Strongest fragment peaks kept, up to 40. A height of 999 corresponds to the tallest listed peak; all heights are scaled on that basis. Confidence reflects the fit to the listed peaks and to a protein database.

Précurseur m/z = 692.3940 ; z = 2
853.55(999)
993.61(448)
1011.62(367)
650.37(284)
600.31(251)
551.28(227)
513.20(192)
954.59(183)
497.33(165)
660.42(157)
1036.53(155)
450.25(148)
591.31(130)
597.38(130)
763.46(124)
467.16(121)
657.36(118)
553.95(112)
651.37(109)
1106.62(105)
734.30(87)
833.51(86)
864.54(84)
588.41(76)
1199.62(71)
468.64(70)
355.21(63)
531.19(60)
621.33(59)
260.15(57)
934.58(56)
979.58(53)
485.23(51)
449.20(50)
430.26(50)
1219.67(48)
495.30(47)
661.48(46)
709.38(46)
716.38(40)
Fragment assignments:
355.21 → b4-H2O+
497.33 → y10-H2O++
513.20 → b6-H2O+
531.19 → b6+
553.95 → y11-H2O++
597.38 → y12-H2O++
600.31 → a7+
657.36 → y6+
709.38 → b8-H2O+
853.55 → y8+
954.59 → y9+
993.61 → y10-H2O+
1011.62 → y10+
1106.62 → b12-H2O+
1219.67 → b13-H2O+
Likeliest peptide: GS[Formyl]SLGTPVNLAVLK
Certainty: unlikely, 35%
Other possibilities: GSS[Formyl]LGTPVNLAVLK (unlikely, 30%); [Formyl]-GSSLGTPVNLAVLK (unlikely, 20%)
Protein match: Isoform Flip of Glutamate receptor 2 (Gria2, P19491-2) | Protein positions: 760-773 | Taxon: Rattus norvegicus | Neutral mass: 1382.773 Da

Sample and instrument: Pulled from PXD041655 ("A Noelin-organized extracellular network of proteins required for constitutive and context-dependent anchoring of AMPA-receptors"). Species in the dataset: Mus musculus and Rattus norvegicus. Digest: trypsin. These are CID spectra. Fragment tolerance: 0.5 m/z.